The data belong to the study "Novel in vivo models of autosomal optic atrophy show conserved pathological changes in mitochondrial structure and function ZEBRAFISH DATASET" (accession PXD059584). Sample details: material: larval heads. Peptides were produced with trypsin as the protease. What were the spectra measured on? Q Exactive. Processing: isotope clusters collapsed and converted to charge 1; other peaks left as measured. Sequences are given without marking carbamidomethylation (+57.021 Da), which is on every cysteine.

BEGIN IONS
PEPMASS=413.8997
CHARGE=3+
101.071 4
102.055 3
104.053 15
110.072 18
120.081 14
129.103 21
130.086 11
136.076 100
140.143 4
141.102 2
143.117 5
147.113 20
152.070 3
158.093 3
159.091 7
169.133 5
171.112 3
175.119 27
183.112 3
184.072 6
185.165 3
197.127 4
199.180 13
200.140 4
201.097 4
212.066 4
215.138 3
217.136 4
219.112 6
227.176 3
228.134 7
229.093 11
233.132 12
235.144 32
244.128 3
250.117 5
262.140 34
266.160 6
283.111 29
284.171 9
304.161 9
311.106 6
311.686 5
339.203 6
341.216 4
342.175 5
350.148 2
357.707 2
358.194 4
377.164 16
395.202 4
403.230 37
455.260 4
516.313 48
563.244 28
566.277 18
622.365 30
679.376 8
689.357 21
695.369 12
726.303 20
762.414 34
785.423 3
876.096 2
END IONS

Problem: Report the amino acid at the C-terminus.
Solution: Lysine (K).

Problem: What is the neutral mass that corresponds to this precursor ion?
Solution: The m/z less the proton mass (1.00728), all multiplied by 3, is 1238.677 Da.

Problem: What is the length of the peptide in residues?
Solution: It contains 10 residues.

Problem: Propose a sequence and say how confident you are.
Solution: ILNNYPLQHK
Conf.: 99%

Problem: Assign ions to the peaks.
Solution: 136.076: immonium Y, 622.365: y5, 129.103: y1-H2O, 147.113: y1, 110.072: immonium H, 199.180: a2, 130.086: y1-NH3, 284.171: y2, 266.160: y2-H2O, 339.203: int(PLQ), 342.175: int(LNN), 311.686: y5++, 101.071: immonium Q, 395.202: y3-NH3, 341.216: b3, 455.260: b4, 227.176: b2, 785.423: y6

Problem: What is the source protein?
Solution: Chromodomain-helicase-DNA-binding protein 4a isoform X1 (chd4a, A0A8M9PRM2), residues 873 to 882.

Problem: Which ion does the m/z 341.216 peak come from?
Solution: The ion at m/z 341.216 is b3, corresponding to the first 3 residues (ILN), charge 1+.

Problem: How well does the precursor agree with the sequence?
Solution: The m/z should be 413.8997 in theory, so the error is +0.1 ppm.